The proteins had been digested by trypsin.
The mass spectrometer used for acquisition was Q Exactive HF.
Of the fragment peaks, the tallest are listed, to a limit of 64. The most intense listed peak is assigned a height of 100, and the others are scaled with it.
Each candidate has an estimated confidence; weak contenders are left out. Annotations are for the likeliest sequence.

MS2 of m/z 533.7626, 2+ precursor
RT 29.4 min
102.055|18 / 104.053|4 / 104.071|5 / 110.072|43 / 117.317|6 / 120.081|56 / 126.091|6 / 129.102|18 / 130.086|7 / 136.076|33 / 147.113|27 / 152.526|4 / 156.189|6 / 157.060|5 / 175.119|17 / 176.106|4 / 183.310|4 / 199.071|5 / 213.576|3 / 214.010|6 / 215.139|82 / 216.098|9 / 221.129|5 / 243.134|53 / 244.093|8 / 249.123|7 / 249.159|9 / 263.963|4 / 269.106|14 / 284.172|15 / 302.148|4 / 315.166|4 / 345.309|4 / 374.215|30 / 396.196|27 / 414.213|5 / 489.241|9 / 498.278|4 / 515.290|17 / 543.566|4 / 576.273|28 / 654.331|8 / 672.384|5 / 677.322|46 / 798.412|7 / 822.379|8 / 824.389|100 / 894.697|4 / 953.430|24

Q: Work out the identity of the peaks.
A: 175.119 (y1); 374.215 (y3); 489.241 (y4); 576.273 (y5); 677.322 (y6); 824.389 (y7); 953.430 (y8); 243.134 (b2); 215.139 (a2); 216.098 (int(DQ-CO)); 221.129 (int(FT-CO)); 244.093 (int(DQ)); 249.123 (int(FT)); 102.055 (imm E); 120.081 (imm F)

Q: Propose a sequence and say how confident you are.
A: {"IEFTSDQAR": "99%"}